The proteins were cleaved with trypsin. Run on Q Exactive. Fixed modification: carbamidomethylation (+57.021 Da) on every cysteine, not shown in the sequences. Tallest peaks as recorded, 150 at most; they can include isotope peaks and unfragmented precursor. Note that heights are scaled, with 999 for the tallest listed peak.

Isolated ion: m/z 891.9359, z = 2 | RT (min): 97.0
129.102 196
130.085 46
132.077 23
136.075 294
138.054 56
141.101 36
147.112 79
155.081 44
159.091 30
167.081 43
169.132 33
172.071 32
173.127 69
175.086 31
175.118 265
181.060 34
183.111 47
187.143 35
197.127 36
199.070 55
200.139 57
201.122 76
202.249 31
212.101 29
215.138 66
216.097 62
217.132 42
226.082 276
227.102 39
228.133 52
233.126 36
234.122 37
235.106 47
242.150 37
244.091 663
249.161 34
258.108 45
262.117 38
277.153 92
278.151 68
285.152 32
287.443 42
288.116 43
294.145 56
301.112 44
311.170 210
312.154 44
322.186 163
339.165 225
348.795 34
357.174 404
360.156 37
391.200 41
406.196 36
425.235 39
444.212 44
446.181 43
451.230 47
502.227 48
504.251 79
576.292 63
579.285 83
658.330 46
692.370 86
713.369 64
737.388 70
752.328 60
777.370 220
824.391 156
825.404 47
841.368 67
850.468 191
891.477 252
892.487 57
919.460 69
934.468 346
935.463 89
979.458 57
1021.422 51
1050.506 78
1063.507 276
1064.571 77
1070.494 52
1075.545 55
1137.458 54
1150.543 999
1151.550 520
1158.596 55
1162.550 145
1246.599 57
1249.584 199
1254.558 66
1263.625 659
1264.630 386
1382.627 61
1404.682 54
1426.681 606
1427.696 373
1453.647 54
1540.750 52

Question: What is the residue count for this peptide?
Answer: Length: 14 residues.

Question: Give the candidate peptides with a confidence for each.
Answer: ENIYLSENQLQEFR 99%

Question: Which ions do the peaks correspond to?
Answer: 136.075 Y immonium, 173.127 internal LS-CO, 175.118 y(1)+, 183.111 internal LS-H2O, 200.139 internal NI-CO, 201.122 internal LS, 216.097 a(2)+, 226.082 b(2)-H2O+, 228.133 internal NI, 242.150 internal QL, 244.091 b(2)+, 258.108 internal QE, 277.153 internal IY, 322.186 y(2)+, 339.165 b(3)-H2O+, 357.174 b(3)+, 451.230 y(3)+, 502.227 b(4)-H2O+, 579.285 y(4)+, 692.370 y(5)+, 934.468 y(7)+, 1063.507 y(8)+, 1150.543 y(9)+, 1151.550 y(9)+ isotope, 1246.599 y(10)-NH3+, 1263.625 y(10)+, 1264.630 y(10)+ isotope, 1426.681 y(11)+, 1427.696 y(11)+ isotope